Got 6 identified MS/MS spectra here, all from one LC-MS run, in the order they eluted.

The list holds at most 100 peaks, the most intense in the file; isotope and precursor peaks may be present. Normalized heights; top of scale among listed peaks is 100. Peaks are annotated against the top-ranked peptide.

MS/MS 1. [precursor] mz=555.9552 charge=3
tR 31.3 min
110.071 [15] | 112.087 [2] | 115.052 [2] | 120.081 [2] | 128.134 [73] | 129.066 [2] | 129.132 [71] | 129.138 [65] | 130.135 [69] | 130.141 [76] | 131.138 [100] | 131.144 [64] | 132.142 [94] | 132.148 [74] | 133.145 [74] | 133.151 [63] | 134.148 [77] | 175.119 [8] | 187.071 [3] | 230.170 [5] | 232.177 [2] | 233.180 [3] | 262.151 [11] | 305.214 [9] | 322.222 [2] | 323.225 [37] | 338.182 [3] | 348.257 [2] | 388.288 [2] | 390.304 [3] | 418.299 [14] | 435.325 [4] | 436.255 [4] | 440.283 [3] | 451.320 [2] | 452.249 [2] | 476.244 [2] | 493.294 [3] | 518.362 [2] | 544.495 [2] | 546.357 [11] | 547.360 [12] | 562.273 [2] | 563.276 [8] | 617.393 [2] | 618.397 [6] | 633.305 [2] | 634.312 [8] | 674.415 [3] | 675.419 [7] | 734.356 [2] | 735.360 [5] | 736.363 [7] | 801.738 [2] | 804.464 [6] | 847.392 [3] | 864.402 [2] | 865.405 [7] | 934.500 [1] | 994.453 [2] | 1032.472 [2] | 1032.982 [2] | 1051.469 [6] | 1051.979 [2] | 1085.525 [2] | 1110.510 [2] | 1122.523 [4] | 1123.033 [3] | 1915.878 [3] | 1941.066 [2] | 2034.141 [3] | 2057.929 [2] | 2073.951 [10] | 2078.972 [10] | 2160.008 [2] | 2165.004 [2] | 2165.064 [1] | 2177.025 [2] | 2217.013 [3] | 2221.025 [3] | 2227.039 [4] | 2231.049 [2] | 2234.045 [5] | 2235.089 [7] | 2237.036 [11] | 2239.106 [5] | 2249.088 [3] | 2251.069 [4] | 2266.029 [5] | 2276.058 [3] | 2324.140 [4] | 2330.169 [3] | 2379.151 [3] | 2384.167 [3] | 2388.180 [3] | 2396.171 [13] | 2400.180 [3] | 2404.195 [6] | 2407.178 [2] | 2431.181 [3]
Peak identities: y(1) (175.12), y(2) (338.18), y(4) (562.27), y(5) (633.31), y(6) (734.36), b(1) (418.30), b(2) (546.36), b(3) (617.39), b(4) (674.42), a(1) (390.30), a(2) (518.36), immonium H (110.07), immonium R-NH3 (112.09), intact tag (305.21), tag reporter (128.13), tag reporter (129.13), tag reporter (129.14), tag reporter (130.14), tag reporter (130.14), tag reporter (131.14), tag reporter (131.14), tag reporter (132.14), tag reporter (132.15), tag reporter (133.15), tag reporter (133.15), tag reporter (134.15)
Possible sequences:
1. [TMTpro]-LQAGEETASHYR (0.99)
Precursor error: -0.3 ppm
Observed mass: 1664.844 Da
Residues whose order the peaks leave open: S9-H10

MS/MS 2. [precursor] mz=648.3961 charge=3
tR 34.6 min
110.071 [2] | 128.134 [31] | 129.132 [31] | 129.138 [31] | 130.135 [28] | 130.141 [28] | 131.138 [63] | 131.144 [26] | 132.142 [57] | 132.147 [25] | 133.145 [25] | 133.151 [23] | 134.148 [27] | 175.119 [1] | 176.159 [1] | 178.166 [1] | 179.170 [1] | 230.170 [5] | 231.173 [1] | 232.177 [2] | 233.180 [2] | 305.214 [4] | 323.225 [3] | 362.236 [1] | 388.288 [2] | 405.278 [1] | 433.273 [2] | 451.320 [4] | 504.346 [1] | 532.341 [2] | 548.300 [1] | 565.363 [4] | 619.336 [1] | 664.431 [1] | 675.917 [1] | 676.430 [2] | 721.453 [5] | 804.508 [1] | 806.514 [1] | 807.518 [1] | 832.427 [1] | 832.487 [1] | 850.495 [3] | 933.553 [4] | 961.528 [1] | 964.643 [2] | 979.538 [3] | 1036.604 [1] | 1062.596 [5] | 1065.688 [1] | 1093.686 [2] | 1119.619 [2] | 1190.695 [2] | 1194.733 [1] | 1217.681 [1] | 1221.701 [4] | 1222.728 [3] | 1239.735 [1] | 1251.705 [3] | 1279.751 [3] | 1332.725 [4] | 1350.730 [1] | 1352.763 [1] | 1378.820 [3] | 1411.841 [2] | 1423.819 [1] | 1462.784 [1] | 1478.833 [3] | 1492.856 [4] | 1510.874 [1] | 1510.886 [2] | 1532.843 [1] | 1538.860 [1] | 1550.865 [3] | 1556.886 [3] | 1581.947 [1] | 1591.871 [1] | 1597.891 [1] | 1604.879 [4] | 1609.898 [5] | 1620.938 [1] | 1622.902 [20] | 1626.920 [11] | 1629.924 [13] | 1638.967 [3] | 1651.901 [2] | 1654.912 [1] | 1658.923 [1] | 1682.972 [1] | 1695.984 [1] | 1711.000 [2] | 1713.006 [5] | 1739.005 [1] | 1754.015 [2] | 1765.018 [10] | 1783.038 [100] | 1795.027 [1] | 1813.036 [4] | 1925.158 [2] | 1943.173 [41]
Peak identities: y(1) (451.32), y(2) (565.36), y(3) (664.43), y(4) (721.45), y(5) (850.50), y(6) (979.54), y(7) (1411.84), y(9) (1581.95), b(1) (362.24), b(2) (433.27), b(3) (532.34), b(4) (964.64), b(5) (1093.69), b(6) (1222.73), b(7) (1279.75), b(8) (1378.82), b(9) (1492.86), y(5)-H2O (832.49), y(6)-H2O (961.53), a(2) (405.28), a(3) (504.35), a(5) (1065.69), a(6) (1194.73), parent (1943.17), intact tag (305.21), tag reporter (128.13), tag reporter (129.13), tag reporter (129.14), tag reporter (130.14), tag reporter (130.14), tag reporter (131.14), tag reporter (131.14), tag reporter (132.14), tag reporter (132.15), tag reporter (133.15), tag reporter (133.15), tag reporter (134.15)
Possible sequences:
1. [TMTpro]-GAVK[TMTpro]EEGVNK[TMTpro] (0.90)
Precursor error: -0.2 ppm
Observed mass: 1942.166 Da
Residues whose order the peaks leave open: none

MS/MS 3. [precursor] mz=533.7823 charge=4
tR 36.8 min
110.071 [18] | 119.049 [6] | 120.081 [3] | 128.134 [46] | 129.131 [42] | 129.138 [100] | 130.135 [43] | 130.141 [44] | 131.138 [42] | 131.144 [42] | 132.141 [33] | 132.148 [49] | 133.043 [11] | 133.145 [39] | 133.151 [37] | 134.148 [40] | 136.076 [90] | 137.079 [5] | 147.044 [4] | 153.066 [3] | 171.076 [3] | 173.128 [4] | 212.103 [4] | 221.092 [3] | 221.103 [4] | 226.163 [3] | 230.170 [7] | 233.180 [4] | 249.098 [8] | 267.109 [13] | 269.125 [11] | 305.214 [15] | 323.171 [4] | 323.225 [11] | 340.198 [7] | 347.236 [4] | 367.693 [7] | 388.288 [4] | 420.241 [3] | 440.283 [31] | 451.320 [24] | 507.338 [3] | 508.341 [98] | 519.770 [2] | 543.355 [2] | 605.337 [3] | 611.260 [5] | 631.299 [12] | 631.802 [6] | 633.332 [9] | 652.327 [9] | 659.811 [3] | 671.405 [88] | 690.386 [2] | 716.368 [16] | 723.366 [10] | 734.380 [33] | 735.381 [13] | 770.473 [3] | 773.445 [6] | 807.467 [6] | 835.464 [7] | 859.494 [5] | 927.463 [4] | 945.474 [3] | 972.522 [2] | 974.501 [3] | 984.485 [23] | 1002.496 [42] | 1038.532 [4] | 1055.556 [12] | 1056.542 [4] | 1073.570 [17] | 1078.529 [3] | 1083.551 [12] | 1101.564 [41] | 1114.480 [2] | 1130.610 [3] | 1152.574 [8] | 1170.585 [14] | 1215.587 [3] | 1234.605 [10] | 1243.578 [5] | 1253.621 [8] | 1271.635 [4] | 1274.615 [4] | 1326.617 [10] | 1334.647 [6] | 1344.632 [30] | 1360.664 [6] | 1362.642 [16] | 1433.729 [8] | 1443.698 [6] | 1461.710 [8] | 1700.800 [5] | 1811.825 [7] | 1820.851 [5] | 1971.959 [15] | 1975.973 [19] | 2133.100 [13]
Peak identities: y(1) (451.32), y(1)²⁺ (226.16), y(2) (508.34), y(3) (671.41), y(4) (770.47), y(7) (1130.61), b(3) (734.38), b(3)²⁺ (367.69), b(5) (945.47), b(6) (1002.50), b(7) (1101.56), b(8)²⁺ (631.30), b(9) (1362.64), b(10) (1461.71), b(3)-H2O (716.37), b(5)-H2O (927.46), b(6)-H2O (984.49), b(7)-H2O (1083.55), b(8)-H2O (1243.58), b(9)-H2O (1344.63), b(10)-H2O (1443.70), a(6) (974.50), a(7) (1073.57), a(9) (1334.65), internal PN (212.10), internal YG (221.09), internal PNG (269.13), immonium H (110.07), immonium C(cam) (133.04), immonium Y (136.08), intact tag (305.21), tag reporter (128.13), tag reporter (129.13), tag reporter (129.14), tag reporter (130.14), tag reporter (130.14), tag reporter (131.14), tag reporter (131.14), tag reporter (132.14), tag reporter (132.15), tag reporter (133.15), tag reporter (133.15), tag reporter (134.15), immonium Y M+1 (137.08), b(8)²⁺ M+1 (631.80), b(3) M+1 (735.38)
Possible sequences:
1. [TMTpro]-EHYPNGVC[Carbamidomethyl]TVYGK[TMTpro] (0.99)
Precursor error: -0.8 ppm
Observed mass: 2131.100 Da
Residues whose order the peaks leave open: E1-Y3, P4-N5

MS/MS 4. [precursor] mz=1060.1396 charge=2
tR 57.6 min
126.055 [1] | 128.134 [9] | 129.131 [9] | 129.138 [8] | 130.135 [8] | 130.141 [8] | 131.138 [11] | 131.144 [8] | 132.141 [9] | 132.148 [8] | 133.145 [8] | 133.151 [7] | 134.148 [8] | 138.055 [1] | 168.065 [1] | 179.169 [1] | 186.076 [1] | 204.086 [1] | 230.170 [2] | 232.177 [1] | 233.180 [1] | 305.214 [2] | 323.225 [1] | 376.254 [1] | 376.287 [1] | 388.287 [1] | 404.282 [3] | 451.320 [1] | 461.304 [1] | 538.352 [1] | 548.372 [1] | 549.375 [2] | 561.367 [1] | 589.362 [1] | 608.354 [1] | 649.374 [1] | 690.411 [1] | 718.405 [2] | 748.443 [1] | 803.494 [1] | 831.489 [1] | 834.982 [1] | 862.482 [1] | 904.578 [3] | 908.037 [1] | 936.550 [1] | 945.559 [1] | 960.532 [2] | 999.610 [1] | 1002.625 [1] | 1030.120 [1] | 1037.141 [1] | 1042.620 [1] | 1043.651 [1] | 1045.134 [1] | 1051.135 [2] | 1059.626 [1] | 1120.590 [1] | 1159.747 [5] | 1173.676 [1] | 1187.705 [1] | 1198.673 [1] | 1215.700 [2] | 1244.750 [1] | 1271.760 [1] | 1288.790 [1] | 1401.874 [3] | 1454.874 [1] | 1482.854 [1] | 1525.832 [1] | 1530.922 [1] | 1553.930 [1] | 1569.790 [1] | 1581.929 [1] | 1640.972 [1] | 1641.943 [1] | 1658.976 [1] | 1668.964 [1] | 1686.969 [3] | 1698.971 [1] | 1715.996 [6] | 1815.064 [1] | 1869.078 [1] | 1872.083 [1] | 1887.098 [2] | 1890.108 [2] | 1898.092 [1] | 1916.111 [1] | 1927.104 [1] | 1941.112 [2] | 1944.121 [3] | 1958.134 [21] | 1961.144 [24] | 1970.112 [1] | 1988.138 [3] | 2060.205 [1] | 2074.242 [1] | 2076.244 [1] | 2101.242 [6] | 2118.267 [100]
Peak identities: y(1) (451.32), y(2) (538.35), y(6) (904.58), y(8) (1159.75), y(9) (1288.79), y(10) (1401.87), y(11) (1530.92), y(12) (1658.98), y(13) (1716.00), b(1) (404.28), b(2) (461.30), b(3) (589.36), b(4) (718.41), b(5) (831.49), b(6) (960.53), b(8) (1215.70), b(8)²⁺ (608.35), b(11) (1482.85), b(12) (1581.93), b(13) (1668.96), b(13)²⁺ (834.98), y(7)-NH3 (1043.65), y(9)-NH3 (1271.76), y(12)-H2O (1640.97), y(12)-NH3 (1641.94), y(13)-NH3 (1698.97), b(8)-NH3 (1198.67), a(1) (376.29), a(3) (561.37), a(4) (690.41), a(5) (803.49), a(8) (1187.71), a(12) (1553.93), parent-H2O²⁺ (1051.14), intact tag (305.21), tag reporter (128.13), tag reporter (129.13), tag reporter (129.14), tag reporter (130.14), tag reporter (130.14), tag reporter (131.14), tag reporter (131.14), tag reporter (132.14), tag reporter (132.15), tag reporter (133.15), tag reporter (133.15), tag reporter (134.15)
Possible sequences:
1. [TMTpro]-VGQEIEVRPGIVSK[TMTpro] (0.99)
Precursor error: -0.5 ppm
Observed mass: 2118.265 Da
Residues whose order the peaks leave open: V7-R8, P9-I11

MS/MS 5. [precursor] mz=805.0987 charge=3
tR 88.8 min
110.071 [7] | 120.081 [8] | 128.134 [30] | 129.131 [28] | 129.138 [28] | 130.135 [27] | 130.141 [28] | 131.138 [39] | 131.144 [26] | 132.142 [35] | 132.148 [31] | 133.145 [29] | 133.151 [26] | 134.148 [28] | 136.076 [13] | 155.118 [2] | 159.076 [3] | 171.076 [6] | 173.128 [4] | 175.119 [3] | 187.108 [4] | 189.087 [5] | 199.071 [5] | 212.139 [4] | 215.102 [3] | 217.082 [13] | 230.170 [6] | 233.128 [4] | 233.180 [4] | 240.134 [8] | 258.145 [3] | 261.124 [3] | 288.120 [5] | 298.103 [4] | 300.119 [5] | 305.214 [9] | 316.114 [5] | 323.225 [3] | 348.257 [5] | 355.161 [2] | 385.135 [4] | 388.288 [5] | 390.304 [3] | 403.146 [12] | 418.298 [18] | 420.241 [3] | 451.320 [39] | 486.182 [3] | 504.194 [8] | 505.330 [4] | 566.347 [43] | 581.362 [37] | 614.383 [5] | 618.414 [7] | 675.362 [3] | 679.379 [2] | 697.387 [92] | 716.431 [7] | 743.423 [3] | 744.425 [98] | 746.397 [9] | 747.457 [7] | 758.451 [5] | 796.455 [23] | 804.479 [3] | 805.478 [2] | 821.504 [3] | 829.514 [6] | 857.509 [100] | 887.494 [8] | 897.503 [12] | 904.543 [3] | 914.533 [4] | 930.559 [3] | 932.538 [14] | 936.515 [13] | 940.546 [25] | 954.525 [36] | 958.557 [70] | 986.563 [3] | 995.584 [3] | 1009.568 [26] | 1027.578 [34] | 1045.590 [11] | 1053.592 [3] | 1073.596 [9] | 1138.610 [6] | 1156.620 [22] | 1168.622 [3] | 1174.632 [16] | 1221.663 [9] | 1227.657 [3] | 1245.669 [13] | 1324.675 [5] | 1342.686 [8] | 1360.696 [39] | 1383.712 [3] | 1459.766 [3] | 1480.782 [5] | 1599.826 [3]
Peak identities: y(1) (451.32), y(2) (566.35), y(3) (697.39), y(4) (796.46), y(5) (897.50), y(6) (954.53), y(7) (1053.59), y(8) (1168.62), b(1) (418.30), b(2) (581.36), b(3) (744.43), b(4) (857.51), b(5) (958.56), b(6) (1045.59), b(7) (1174.63), b(8) (1245.67), b(9) (1360.70), b(10) (1459.77), y(3)-H2O (679.38), y(6)-H2O (936.52), b(5)-H2O (940.55), b(6)-H2O (1027.58), b(7)-H2O (1156.62), b(8)-H2O (1227.66), b(9)-H2O (1342.69), b(12)-H2O (1599.83), a(1) (390.30), a(3) (716.43), a(4) (829.51), a(5) (930.56), internal GT (159.08), internal TS-H2O (171.08), internal DV-CO (187.11), internal TS (189.09), internal SE-H2O (199.07), internal DV (215.10), internal SE (217.08), internal VGT-H2O (240.13), internal VGT (258.15), internal SEA (288.12), internal EAD-H2O (298.10), internal EAD (316.11), internal SEAD (403.15), immonium Y (136.08), intact tag (305.21), tag reporter (128.13), tag reporter (129.13), tag reporter (129.14), tag reporter (130.14), tag reporter (130.14), tag reporter (131.14), tag reporter (131.14), tag reporter (132.14), tag reporter (132.15), tag reporter (133.15), tag reporter (133.15), tag reporter (134.15)
Possible sequences:
1. [TMTpro]-LYYLTSEADVGTVMDK[TMTpro] (0.99)
Precursor error: -0.0 ppm
Observed mass: 2412.274 Da
Residues whose order the peaks leave open: none

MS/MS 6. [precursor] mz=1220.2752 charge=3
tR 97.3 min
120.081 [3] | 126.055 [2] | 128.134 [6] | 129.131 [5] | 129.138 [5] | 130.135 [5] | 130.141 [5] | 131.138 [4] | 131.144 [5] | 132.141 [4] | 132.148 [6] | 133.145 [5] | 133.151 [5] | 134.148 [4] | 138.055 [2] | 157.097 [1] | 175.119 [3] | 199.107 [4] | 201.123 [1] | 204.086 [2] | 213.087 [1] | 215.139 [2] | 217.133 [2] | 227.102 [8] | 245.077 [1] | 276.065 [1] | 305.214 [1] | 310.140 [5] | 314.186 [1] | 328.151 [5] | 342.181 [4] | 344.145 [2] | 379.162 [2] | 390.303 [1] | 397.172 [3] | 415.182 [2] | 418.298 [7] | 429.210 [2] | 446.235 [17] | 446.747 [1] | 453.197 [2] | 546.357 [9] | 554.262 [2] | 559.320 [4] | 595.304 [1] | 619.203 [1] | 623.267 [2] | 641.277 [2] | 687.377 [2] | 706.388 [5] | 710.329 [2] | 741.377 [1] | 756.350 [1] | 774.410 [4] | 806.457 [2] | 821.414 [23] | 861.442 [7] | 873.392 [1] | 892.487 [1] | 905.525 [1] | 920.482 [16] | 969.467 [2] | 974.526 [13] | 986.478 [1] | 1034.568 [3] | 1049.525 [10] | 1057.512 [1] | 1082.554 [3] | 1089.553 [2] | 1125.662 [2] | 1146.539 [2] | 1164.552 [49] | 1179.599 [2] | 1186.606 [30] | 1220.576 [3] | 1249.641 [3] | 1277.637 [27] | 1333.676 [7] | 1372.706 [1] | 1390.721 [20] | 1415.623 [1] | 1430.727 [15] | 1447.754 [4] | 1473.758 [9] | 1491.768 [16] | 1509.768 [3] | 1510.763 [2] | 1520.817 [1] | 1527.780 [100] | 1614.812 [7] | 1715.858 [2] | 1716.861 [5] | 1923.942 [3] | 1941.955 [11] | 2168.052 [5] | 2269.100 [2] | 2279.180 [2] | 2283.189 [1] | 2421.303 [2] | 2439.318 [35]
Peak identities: y(1) (175.12), y(4) (446.24), y(5) (559.32), y(6) (687.38), y(7) (774.41), y(8) (861.44), y(9) (974.53), y(10) (1089.55), y(11) (1186.61), y(12) (1333.68), y(13) (1430.73), y(14) (1527.78), y(15) (1614.81), y(16) (1715.86), y(18) (1941.96), y(20) (2168.05), y(21) (2269.10), b(1) (418.30), b(2) (546.36), b(3) (706.39), b(4) (821.41), b(5) (920.48), b(6) (1049.53), b(7) (1164.55), b(8) (1277.64), b(9) (1390.72), b(10) (1491.77), y(4)-NH3 (429.21), y(14)-H2O (1509.77), y(18)-H2O (1923.94), b(7)-H2O (1146.54), b(9)-H2O (1372.71), b(10)-H2O (1473.76), a(1) (390.30), a(5) (892.49), a(8) (1249.64), internal TP (199.11), internal LS (201.12), internal PD (213.09), internal IT (215.14), internal PE (227.10), internal ED (245.08), internal C[Carbamidomethyl]D (276.07), internal TPE-H2O (310.14), internal TPE (328.15), internal PPF (342.18), internal DVE (344.15), internal PETS (415.18), internal PEPE (453.20), internal PPFPD (554.26), internal PEPETS (641.28), immonium F (120.08), intact tag (305.21), tag reporter (128.13), tag reporter (129.13), tag reporter (129.14), tag reporter (130.14), tag reporter (130.14), tag reporter (131.14), tag reporter (131.14), tag reporter (132.14), tag reporter (132.15), tag reporter (133.15), tag reporter (133.15), tag reporter (134.15), y(14)-H2O M+1 (1510.76)
Possible sequences:
1. [TMTpro]-LQC[Carbamidomethyl]DVEDIITPEPETSPPFPDLSSQLPSSR (0.99)
Precursor error: -0.2 ppm
Observed mass: 3657.804 Da
Residues whose order the peaks leave open: P11-E12, P13-E14, P27-S29

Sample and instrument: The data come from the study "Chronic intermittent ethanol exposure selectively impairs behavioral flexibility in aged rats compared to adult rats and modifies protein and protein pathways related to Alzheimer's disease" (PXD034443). Material from Rattus norvegicus was analysed. Experimental condition: material: hippocampus; time: aged (70 weeks old at start); tmt mix: ethanol gavage and water gavage rats; fraction: 17. Digest: trypsin. Instrument = Q Exactive HF.